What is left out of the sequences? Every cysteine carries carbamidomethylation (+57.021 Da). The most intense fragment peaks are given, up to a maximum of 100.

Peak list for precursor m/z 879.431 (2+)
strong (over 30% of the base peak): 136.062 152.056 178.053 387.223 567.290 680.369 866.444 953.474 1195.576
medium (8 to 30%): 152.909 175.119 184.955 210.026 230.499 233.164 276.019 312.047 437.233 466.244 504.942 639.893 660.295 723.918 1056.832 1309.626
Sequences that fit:
#1 LFSTNNQSGELTYQR (prob. 0.99)
Calculated mass: 1756.8380 Da
Intensity explained: 45%
Bonds covered: 8 of 14
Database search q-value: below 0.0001
Precursor neutral mass: 1756.847 Da
Ion assignments: 953.474 = y8; 567.290 = y4; 866.444 = y7; 1195.576 = y10; 680.369 = y5; 233.164 = a2; 175.119 = y1; 1309.626 = y11; 466.244 = y3; 660.295 = b6-17

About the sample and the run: Organism(s): Staphylococcus aureus. Recorded for this sample: material: cytoplasmic proteins; method: label-free nanoLC-MS/MS. The digest was prepared with trypsin.